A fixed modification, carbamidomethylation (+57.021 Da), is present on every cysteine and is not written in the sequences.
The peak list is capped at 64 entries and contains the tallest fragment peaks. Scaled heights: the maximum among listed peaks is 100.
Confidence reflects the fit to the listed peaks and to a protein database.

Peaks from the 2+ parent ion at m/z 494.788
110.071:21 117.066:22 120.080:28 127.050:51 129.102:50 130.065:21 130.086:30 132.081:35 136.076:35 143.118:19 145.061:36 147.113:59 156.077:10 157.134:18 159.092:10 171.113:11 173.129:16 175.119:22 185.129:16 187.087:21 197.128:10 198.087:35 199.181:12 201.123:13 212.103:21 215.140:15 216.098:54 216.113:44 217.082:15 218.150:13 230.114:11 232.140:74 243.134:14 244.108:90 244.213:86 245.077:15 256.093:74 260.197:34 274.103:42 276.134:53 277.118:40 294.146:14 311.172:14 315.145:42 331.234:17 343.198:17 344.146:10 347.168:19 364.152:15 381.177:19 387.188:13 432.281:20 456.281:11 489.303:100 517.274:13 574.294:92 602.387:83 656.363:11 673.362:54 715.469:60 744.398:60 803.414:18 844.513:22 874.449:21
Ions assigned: 147.113: y(1), 260.197: y(2), 331.234: y(3), 432.281: y(4), 489.303: y(5), 602.387: y(6), 715.469: y(7), 844.513: y(8), 145.061: b(2), 274.103: b(3), 387.188: b(4), 129.102: y(1)-H2O, 130.086: y(1)-NH3, 127.050: b(2)-H2O, 256.093: b(3)-H2O, 117.066: a(2), 212.103: int GTA-H2O, 230.114: int GTA, 343.198: int LGTA
Proposed peptides:
1) GSELLGTALK (prob. 99%)
Mods: none
Theoretical neutral mass: 987.5601 Da
Bonds covered: 8 of 9
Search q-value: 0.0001
Taxon: Entamoeba histolytica

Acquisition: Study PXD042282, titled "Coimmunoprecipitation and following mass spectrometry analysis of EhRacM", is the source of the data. The biological material was derived from Entamoeba histolytica HM-1:IMSS. Sample conditions: strain: HM-1:IMSS; material: trophozoites; genotype: HA-EhRacM overexpression; treatment: DSP crosslinking; medium: BIS medium; extract: anti-HA co-immunoprecipitation eluate. Cleavage enzyme: trypsin. Data acquired on Orbitrap Fusion Lumos.